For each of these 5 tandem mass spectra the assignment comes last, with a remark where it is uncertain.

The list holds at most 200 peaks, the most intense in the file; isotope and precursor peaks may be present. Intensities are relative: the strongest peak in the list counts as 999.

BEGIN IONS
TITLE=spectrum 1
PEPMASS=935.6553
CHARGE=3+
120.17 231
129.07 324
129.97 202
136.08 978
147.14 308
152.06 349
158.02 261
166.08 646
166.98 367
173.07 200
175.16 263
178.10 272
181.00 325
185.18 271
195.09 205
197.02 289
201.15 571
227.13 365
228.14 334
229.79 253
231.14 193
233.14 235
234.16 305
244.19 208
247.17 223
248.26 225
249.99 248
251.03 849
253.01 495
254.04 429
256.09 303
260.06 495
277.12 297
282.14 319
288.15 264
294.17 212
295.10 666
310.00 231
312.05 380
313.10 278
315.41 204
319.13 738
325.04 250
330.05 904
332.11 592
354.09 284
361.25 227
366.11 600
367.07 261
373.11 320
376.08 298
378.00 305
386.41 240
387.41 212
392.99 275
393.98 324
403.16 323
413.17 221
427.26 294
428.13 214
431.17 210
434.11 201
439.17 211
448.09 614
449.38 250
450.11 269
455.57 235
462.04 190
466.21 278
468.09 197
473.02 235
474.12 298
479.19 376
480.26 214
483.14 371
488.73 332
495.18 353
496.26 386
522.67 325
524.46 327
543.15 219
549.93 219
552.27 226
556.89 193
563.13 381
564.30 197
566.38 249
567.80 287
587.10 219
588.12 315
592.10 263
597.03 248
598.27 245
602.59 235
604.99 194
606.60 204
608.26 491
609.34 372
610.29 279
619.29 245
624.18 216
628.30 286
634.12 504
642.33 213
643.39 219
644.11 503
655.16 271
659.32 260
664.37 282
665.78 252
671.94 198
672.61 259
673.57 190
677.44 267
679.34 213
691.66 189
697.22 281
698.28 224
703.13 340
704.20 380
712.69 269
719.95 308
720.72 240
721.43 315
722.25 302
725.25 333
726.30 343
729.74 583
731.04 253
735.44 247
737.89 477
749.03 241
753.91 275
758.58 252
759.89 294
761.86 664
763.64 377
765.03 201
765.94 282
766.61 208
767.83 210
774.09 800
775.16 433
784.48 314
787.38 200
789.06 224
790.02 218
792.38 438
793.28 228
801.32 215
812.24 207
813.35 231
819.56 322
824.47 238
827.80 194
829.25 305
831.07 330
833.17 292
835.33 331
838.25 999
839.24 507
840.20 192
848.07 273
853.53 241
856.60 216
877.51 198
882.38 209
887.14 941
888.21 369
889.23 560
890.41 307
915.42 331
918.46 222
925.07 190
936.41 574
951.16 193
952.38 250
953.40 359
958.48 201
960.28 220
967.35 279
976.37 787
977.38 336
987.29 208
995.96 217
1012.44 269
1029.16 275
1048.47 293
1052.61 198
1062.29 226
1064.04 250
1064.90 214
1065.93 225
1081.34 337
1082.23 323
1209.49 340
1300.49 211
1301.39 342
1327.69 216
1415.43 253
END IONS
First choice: IHDLEDDLEMS(+79.97)S(+79.97)DAS(+79.97)DASGEEGSR (confidence 0.70); or IHDLEDDLEMS(+79.97)S(+79.97)DASDAS(+79.97)GEEGSR (confidence 0.25)
Protein's organism: Mus musculus
Identified fragments (top candidate): 838.25 = b_7 | 251.03 = b_2 | 319.13 = y_3 | 448.09 = y_4 | 366.11 = b_3 | 839.24 = b_7 13C | 634.12 = y_6 | 608.26 = b_5 | 792.38 = y_8 | 479.19 = b_4 | 158.02 = y_1-NH3 | 793.28 = y_8 13C | 1065.93 = b_19-H3PO4++

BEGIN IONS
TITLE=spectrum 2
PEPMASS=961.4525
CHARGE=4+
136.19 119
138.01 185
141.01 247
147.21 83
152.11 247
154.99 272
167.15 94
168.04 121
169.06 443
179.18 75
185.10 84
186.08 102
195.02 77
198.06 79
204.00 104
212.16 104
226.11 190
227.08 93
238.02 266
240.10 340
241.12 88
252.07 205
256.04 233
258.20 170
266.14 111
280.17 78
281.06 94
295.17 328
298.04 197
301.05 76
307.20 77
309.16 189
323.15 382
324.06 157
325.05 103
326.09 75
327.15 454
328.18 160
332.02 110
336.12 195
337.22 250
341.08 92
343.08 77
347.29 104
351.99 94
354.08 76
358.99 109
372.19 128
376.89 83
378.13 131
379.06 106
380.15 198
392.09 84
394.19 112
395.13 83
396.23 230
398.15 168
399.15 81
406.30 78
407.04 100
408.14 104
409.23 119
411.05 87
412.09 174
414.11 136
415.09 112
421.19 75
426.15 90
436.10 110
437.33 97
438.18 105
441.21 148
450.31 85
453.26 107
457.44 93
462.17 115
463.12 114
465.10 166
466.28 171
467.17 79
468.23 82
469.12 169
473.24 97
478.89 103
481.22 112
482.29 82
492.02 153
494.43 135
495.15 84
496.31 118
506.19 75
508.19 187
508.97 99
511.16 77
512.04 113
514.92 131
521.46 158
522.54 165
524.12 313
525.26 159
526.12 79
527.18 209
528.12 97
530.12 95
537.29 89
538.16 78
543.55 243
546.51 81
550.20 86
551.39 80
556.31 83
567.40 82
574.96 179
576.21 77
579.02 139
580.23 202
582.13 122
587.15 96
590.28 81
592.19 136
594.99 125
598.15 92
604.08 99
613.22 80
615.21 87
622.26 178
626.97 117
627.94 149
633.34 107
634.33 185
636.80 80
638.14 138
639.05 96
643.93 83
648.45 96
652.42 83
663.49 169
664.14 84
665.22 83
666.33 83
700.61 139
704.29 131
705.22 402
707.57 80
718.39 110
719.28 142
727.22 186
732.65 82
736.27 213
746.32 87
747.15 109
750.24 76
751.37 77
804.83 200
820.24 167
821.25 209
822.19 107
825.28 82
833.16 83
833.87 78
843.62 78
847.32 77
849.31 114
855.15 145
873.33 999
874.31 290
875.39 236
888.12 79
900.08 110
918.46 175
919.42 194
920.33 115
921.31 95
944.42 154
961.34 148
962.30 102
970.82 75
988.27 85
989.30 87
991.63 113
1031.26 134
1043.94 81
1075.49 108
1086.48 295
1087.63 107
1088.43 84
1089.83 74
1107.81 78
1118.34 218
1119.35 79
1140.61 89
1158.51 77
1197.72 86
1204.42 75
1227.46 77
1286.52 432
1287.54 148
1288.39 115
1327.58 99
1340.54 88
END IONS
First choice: unassigned

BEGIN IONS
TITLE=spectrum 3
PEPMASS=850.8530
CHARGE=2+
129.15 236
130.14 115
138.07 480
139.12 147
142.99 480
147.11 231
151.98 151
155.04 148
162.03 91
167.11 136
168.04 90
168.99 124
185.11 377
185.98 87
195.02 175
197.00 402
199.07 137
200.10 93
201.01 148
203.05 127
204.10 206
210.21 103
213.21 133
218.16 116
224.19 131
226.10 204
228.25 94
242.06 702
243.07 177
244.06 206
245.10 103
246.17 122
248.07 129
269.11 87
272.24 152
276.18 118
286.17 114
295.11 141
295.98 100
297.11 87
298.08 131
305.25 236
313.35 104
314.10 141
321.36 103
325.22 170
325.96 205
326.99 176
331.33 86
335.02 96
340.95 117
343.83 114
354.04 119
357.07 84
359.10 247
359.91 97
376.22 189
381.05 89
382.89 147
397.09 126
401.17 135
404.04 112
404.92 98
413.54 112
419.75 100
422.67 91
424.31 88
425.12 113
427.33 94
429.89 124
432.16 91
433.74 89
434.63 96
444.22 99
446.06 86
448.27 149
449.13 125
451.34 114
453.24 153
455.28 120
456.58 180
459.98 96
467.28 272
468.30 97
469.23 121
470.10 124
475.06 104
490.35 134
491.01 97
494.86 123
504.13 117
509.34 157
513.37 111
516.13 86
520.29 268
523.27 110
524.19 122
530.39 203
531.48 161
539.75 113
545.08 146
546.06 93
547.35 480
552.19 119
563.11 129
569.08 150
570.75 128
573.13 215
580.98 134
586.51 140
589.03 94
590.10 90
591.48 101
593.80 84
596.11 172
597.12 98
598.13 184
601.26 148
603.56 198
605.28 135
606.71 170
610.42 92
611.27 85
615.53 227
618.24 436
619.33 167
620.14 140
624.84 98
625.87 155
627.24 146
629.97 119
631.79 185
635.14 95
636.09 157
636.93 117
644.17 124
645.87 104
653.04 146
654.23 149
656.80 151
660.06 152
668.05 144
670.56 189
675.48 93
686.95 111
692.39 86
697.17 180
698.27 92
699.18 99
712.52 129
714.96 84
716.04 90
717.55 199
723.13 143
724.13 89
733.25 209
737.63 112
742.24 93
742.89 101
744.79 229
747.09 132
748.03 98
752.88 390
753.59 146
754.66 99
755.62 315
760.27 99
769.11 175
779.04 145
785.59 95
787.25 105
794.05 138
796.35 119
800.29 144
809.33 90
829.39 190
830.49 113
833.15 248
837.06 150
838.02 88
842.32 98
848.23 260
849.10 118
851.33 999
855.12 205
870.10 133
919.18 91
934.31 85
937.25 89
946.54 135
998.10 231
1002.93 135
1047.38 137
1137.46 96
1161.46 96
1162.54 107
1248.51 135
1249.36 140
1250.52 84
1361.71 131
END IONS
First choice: AAVLS(+79.97)DSEDDAGNASAK (confidence 0.80); or AAVLSDS(+79.97)EDDAGNASAK (confidence 0.15)
Protein's organism: Mus musculus
Identified fragments (top candidate): 242.06 = b_3 | 142.99 = b_2 | 547.35 = y_6 | 618.24 = y_7 | 848.23 = y_9 | 359.10 = y_4-NH3 | 305.25 = y_3 | 147.11 = y_1 | 733.25 = y_8 | 376.22 = y_4 | 619.33 = y_7 13C | 601.26 = y_7-NH3 | 849.10 = y_9 13C | 504.13 = b_5-H2O | 218.16 = y_2

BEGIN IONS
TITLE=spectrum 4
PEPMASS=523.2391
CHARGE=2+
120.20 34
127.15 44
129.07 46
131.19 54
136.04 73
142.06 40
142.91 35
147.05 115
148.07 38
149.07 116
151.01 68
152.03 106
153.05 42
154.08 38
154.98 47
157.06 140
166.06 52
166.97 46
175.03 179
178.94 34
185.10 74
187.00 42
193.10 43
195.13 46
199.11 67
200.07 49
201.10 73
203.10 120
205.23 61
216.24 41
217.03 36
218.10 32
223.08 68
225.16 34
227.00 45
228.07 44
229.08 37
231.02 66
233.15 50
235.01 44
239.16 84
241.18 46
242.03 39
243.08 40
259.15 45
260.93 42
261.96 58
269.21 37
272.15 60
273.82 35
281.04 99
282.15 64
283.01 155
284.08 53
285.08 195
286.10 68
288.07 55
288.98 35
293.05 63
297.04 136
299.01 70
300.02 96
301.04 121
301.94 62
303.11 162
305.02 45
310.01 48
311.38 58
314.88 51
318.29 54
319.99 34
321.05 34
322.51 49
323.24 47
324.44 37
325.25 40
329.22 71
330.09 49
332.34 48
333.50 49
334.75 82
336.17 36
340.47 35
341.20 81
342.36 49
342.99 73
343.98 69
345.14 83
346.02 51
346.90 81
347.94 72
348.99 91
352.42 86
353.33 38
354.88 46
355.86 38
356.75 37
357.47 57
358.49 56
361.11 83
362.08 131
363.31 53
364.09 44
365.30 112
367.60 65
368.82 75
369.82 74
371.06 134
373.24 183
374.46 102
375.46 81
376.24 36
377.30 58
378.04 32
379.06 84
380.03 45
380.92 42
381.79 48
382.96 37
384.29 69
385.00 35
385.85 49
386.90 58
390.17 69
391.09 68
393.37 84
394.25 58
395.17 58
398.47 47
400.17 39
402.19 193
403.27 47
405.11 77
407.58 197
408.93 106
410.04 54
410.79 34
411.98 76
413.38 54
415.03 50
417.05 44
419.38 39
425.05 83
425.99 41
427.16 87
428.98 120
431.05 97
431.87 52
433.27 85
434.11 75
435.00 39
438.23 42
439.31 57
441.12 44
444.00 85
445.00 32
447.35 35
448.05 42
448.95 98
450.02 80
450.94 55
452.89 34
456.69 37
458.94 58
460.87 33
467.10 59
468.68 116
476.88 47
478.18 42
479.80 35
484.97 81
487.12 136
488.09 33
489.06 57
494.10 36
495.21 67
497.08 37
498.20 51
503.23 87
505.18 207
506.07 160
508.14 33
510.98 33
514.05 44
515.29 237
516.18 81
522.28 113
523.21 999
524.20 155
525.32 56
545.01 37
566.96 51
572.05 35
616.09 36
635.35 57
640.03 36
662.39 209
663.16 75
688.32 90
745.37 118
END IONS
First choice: no reliable match

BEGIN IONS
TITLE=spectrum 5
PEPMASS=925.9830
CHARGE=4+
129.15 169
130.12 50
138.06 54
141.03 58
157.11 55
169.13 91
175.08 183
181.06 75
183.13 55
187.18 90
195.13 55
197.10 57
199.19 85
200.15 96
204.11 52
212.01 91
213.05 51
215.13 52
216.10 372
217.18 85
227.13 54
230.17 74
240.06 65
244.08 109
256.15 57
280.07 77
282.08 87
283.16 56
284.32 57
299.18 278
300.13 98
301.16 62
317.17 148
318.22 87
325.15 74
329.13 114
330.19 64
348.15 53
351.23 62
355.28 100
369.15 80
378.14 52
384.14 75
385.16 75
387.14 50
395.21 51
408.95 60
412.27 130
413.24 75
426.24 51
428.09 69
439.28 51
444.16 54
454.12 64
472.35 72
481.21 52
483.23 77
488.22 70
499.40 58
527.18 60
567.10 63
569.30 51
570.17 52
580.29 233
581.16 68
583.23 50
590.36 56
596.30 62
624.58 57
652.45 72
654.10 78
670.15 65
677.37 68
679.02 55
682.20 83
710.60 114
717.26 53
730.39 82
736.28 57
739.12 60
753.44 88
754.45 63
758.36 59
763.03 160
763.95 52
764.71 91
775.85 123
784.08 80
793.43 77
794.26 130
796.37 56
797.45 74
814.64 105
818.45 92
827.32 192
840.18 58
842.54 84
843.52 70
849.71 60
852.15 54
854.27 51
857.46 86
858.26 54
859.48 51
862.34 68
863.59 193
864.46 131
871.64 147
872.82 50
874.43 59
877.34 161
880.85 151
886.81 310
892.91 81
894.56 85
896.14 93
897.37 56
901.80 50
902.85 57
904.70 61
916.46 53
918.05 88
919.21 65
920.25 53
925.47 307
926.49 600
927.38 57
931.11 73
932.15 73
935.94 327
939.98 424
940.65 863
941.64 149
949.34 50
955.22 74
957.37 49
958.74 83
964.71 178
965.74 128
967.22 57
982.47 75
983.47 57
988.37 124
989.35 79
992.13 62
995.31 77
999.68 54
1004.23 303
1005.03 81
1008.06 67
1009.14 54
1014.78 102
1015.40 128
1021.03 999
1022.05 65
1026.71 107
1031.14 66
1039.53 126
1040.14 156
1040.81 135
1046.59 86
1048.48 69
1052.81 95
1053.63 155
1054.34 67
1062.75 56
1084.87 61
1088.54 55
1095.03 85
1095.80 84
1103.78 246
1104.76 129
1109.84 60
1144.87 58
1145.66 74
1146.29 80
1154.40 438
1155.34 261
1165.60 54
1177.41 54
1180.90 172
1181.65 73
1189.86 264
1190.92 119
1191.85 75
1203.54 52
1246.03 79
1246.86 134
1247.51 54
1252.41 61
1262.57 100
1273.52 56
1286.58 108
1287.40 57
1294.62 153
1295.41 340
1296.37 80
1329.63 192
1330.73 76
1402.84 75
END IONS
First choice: SQTLNPASFS(+79.97)PLATQAKPEKPSTLQRPQETVIR (confidence 0.75); or SQTLNPAS(+79.97)FSPLATQAKPEKPSTLQRPQETVIR (confidence 0.20)
Protein's organism: Mus musculus
Identified fragments (top candidate): 1021.03 = y_27+++ | 1154.40 = y_20++ | 939.98 = y_16++ | 216.10 = b_2 | 886.81 = y_24-H3PO4+++ | 1004.23 = y_17++ | 299.18 = b_3-H2O | 1189.86 = y_21++ | 1103.78 = y_19++ | 175.08 = y_1 | 763.03 = y_13++ | 1294.62 = y_23++ | 317.17 = b_3 | 412.27 = b_4-H2O | 1039.53 = y_18++ or b_29-H3PO4+++ | 842.54 = y_7 | 1088.54 = b_21-H3PO4++

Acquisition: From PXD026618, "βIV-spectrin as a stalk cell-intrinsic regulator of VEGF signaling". The analysed material came from Mus musculus. Spectrometer: Orbitrap Fusion Lumos. The fragment scans are low resolution (about ±0.5 m/z).